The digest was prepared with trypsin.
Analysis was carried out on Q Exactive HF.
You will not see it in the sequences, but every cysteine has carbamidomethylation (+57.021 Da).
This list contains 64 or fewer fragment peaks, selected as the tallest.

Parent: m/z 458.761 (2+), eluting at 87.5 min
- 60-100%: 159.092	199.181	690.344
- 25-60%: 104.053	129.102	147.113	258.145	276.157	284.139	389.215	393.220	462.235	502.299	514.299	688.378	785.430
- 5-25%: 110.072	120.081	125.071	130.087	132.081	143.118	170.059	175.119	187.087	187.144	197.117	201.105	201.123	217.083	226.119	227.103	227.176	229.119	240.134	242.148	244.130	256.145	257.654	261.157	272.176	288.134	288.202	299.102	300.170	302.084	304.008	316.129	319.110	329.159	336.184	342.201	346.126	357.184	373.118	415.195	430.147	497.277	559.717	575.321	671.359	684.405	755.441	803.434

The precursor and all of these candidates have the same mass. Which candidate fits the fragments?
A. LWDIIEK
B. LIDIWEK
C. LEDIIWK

Answer: B

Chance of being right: 99%
Peak labels: y1-H2O 129.10, y1-NH3 130.09, y1 147.11, imm. W 159.09, a2 199.18, internal ID-CO 201.12, b2 227.18, internal ID 229.12, y2-H2O 258.15, internal IW-CO 272.18, y2 276.16, internal WE-CO 288.13, internal IW 300.17, internal WE 316.13, b3 342.20, y3 462.24, y4 575.32, y5 690.34, y6-H2O 785.43, y6 803.43